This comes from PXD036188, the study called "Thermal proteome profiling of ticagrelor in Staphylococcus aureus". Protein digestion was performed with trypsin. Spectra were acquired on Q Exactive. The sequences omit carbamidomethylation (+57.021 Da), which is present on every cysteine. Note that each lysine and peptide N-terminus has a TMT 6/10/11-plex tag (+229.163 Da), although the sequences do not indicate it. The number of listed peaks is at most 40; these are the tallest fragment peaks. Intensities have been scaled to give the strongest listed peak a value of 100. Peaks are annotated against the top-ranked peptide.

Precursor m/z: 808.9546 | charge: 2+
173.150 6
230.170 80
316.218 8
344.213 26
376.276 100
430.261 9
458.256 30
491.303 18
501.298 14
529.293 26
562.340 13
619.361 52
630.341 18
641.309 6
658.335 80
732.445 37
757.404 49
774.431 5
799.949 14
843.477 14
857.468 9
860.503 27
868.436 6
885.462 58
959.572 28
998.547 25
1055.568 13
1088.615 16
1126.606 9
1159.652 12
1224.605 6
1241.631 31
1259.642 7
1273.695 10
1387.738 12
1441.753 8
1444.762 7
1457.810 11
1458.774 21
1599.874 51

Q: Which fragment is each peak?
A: 230.170 [intact tag], 316.218 [a1], 344.213 [b1], 376.276 [y1], 430.261 [a2], 458.256 [b2], 491.303 [y2], 501.298 [a3], 529.293 [b3], 562.340 [y3], 619.361 [y4], 630.341 [a4], 641.309 [b4-NH3], 658.335 [b4], 732.445 [y5], 757.404 [b5], 799.949 [p-H2O^2], 843.477 [y6-NH3], 857.468 [a6], 860.503 [y6], 868.436 [b6-NH3], 885.462 [b6], 959.572 [y7], 998.547 [b7], 1055.568 [b8], 1088.615 [y8], 1126.606 [b9], 1159.652 [y9], 1224.605 [b10-NH3], 1241.631 [b10], 1273.695 [y10]

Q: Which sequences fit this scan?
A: NNAEVQLGADK, probability 99%

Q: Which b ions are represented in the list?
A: b1, b2, b3, b4, b5, b6, b7, b8, b9 and b10.

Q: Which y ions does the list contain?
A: y1, y2, y3, y4, y5, y6, y7, y8, y9 and y10.

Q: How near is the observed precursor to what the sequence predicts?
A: +0.7 ppm, based on a calculated m/z of 808.9540.

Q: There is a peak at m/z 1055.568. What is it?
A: The ion b8 accounts for m/z 1055.568: the first 8 residues (NNAEVQLG), charge 1+.